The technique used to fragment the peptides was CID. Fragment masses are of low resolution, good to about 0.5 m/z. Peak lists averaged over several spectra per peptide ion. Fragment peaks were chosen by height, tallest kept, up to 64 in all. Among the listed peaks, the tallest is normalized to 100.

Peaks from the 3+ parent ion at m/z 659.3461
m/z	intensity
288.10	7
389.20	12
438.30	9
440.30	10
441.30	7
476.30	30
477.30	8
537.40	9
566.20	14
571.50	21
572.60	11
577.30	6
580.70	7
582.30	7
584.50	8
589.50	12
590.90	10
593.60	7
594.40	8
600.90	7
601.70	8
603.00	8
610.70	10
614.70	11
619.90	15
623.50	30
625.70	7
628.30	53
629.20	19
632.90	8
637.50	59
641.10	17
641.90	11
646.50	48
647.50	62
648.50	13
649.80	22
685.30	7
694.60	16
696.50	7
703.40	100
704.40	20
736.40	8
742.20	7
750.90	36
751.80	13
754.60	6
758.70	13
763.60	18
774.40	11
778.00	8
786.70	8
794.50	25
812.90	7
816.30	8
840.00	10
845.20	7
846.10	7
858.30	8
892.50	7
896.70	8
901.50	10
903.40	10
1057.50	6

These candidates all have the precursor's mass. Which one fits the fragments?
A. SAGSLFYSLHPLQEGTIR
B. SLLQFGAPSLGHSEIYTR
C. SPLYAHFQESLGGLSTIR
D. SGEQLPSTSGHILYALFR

SPLYAHFQESLGGLSTIR, option C. The counts of b and y ions that match are 12 for A, 5 for B, 19 for C and 1 for D.

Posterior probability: 99%
Explained peaks: 703.40 y7 | 637.50 b11++ | 628.30 b11-H2O++ or y6-H2O | 646.50 y6 | 750.90 b14++ | 476.30 y4 | 794.50 b15++ | 704.40 y7 iso1 | 694.60 b13++ | 758.70 y14++ | 589.50 y5 | 389.20 y3 | 840.00 y15++ | 903.40 y9 | 901.50 b17++ | 537.40 b9++ | 896.70 y16++ | 477.30 y4 iso1 | 892.50 b17-H2O++ | 845.20 b16++ | 288.10 y2